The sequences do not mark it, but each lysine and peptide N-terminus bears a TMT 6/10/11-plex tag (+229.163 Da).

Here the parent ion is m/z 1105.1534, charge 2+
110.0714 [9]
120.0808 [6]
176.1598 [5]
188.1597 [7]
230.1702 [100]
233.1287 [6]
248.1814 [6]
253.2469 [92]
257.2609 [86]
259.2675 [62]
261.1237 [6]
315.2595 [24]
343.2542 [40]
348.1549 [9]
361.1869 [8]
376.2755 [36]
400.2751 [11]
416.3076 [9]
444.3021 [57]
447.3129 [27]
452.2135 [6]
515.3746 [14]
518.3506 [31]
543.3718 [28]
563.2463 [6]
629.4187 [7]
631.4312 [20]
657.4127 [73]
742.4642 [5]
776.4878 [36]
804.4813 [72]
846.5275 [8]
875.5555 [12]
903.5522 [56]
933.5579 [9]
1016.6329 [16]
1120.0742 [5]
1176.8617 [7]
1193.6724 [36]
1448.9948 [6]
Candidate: LTVNFVLPYSSQLAAK
Certainty: 99%
Elemental formula: C98[13C]8H171N21[15N]2O27 | Theoretical neutral mass: 2208.2924 Da | Mass error: -0.1 ppm | Cleavages seen: 13 of 15 | Stretches of unproven order: P8-Y9, S11-Q12
Peak identities: immonium F (120.0808), whole tag (230.1702), int(PY-CO) (233.1287), int(PY) (261.1237), a(1) (315.2595), b(1) (343.2542), int(PYS) (348.1549), int(VNF) (361.1869), y(1) (376.2755), a(2) (416.3076), b(2) (444.3021), y(2) (447.3129), a(3) (515.3746), y(3) (518.3506), b(3) (543.3718), int(PYSSQ) (563.2463), a(4) (629.4187), y(4) (631.4312), b(4) (657.4127), y(5)-NH3 (742.4642), a(5) (776.4878), b(5) (804.4813), y(6) (846.5275), a(6) (875.5555), b(6) (903.5522), y(7) (933.5579), b(7) (1016.6329), y(9) (1193.6724)

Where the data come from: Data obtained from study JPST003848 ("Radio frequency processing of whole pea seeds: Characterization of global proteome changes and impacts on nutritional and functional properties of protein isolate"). Sample organism: Lathyrus oleraceus subsp. oleraceus. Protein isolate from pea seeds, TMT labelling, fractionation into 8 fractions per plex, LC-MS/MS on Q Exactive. The sample: material: seed protein isolate. The digesting enzyme was trypsin. Tandem mass spectra were obtained on Q Exactive.